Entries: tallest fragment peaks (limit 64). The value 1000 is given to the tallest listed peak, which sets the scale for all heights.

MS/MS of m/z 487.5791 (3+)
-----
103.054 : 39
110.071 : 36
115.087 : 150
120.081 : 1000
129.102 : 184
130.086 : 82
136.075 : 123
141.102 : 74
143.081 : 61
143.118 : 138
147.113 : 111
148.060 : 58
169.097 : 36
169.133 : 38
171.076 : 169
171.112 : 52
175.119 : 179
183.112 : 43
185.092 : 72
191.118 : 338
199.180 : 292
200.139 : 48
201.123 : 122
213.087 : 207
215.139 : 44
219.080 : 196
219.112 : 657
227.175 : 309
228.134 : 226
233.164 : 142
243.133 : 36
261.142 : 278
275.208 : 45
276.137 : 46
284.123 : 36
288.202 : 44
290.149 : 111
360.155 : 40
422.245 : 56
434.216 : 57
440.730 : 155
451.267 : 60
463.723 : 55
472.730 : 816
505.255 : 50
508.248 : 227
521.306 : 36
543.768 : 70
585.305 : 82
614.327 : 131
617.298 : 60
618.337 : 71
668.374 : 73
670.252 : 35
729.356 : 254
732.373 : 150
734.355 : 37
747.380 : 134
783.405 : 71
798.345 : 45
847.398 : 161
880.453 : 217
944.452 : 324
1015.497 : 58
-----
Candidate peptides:
* GGLFAAPDFYM(ox)KK	99%
Mods: oxidation on M11
Theoretical neutral mass: 1459.7170 Da
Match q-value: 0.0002
Source protein: D-fructose 1,6-bisphosphatase class 2/sedoheptulose 1,7-bisphosphatase (NIES30_07560, A0A1U7J7E5)
Residues: 122-134
Residues the ladder does not order: G1-L3
Assigned peaks:
115.087  int(AA-CO)
120.081  imm. F
129.102  y1-H2O+
130.086  y1-NH3+
136.075  imm. Y
141.102  int(AP-CO)
143.081  int(AA)
143.118  int(GL-CO)
147.113  y1+
169.097  int(AP)
171.112  int(GL)
185.092  int(PD-CO)
191.118  int(FA-CO)
200.139  a3+
213.087  int(PD)
219.112  int(FA)
228.134  b3+
275.208  y2+
276.137  int(M(ox)K)
284.123  int(APD)
290.149  int(FAA)
360.155  int(PDF)
422.245  y3+
440.730  y7-CH4SO++
463.723  y7-H2O++
472.730  y7++
508.248  y8++
521.306  y4-CH4SO+
543.768  y9++
585.305  y4+
614.327  b7+
617.298  y10++
668.374  y5-CH4SO+
670.252  int(PDFYM(ox))
729.356  b8+
732.373  y5+
783.405  y6-CH4SO+
798.345  int(PDFYM(ox)K)
847.398  y6+
880.453  y7-CH4SO+
944.452  y7+
1015.497  y8+

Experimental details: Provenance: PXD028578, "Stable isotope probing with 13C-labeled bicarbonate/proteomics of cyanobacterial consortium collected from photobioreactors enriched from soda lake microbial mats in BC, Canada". organism=Phormidium sp. OSCR. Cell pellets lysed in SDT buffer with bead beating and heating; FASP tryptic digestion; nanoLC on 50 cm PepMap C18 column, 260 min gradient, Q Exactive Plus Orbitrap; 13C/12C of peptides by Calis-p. Recorded for this sample: material: cell pellet; treatment: 13C-bicarbonate (2% 13C); setting: stirred photobioreactor, 16:8 h light:dark. The sample was digested using trypsin. Ions fragmented via HCD.